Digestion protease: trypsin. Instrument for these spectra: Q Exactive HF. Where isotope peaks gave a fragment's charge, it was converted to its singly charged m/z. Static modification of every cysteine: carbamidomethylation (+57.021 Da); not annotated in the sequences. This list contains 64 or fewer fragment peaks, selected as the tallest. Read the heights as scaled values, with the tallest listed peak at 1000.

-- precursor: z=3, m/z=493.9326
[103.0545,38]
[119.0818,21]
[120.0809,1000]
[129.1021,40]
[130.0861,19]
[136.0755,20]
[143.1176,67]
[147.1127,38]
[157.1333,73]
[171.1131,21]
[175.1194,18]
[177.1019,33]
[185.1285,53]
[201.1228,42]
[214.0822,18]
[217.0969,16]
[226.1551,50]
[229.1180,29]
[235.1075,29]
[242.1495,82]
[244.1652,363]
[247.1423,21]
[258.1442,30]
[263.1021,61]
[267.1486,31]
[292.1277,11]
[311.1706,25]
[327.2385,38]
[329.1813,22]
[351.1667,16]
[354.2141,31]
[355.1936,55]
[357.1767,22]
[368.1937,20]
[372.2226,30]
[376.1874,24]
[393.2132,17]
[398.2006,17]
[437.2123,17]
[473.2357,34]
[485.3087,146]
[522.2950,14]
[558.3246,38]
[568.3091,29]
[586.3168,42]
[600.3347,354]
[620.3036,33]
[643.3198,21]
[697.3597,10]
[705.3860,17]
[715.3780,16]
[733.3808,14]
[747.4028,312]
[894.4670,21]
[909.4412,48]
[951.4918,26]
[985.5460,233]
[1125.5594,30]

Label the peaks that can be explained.
120.08,F immonium
129.10,y1-H2O+
130.09,y1-NH3+
143.12,GI-CO internal
147.11,y1+
157.13,a2+
171.11,GI internal
185.13,b2+
201.12,IS internal
226.16,y2-H2O+
229.12,DL internal
235.11,FD-CO internal
242.15,b3+
244.17,y2+
258.14,GIS internal
263.10,FD internal
292.13,SGF internal
329.18,AGIS internal
354.21,y3-H2O+
355.19,y3-NH3+
357.18,DLQ internal
372.22,y3+
376.19,FDL internal
485.31,y4+
558.32,a7+
568.31,b7-H2O+
586.32,b7+
600.33,y5+
715.38,b8-H2O+
733.38,b8+
747.40,y6+
894.47,y7+
951.49,y8+
1125.56,y10+

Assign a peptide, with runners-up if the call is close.
LAGISSGFFDLQPK
Confidence: confident

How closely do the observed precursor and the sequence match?
Theoretical m/z = 493.9329, thus error = -0.6 ppm.

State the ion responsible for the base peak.
m/z 120.0809 is identified as F immonium, representing the immonium ion of phenylalanine.

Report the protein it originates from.
Phenylalanine ammonia-lyase 1 (PAL1, P35510), residues 249 to 262.